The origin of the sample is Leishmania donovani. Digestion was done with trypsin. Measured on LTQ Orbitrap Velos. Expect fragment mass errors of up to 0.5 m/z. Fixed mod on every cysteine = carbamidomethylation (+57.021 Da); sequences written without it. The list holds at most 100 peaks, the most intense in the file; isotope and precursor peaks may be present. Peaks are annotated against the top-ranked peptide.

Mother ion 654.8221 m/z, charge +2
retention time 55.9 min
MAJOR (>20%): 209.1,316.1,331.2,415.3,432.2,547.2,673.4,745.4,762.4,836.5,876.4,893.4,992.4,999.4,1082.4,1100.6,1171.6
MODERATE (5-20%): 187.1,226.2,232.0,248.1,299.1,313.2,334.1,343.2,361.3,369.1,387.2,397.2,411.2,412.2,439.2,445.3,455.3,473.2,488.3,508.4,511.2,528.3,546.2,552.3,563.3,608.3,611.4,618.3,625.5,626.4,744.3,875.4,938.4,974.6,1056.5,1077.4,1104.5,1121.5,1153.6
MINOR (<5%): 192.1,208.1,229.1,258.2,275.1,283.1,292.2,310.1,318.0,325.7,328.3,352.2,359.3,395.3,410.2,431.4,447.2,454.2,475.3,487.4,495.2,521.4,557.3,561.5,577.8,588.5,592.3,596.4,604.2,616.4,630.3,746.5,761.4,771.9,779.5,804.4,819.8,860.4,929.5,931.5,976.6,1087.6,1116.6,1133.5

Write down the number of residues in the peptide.
11 amino acid residues.

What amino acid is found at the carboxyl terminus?
That is arginine (R).

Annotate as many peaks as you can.
- 359.3: y3 +LAR
- 487.4: y4 +Q
- 616.4: y5 +E
- 673.4: y6 +G
- 836.5: y7 +Y
- 999.4: y8 +Y
- 1100.6: y9 +T
- 1171.6: y10 +A
- 209.1: b2 +HA
- 310.1: b3 +T
- 473.2: b4 +Y
- 229.1: y2-NH3
- 1153.6: y10-H2O
- 292.2: b3-H2O
- 455.3: b4-H2O
- 618.3: b5-H2O
- 804.4: b7-H2O
- 1116.6: b10-H2O
- 445.3: a4
- 608.3: a5

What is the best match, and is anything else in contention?
HATYYGEQLAR
Match probability: 0.99

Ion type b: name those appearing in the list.
b2, b3 and b4.

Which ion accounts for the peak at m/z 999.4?
The peak at m/z 999.4 comes from y8, that is, the last 8 residues (YYGEQLAR), charge 1+.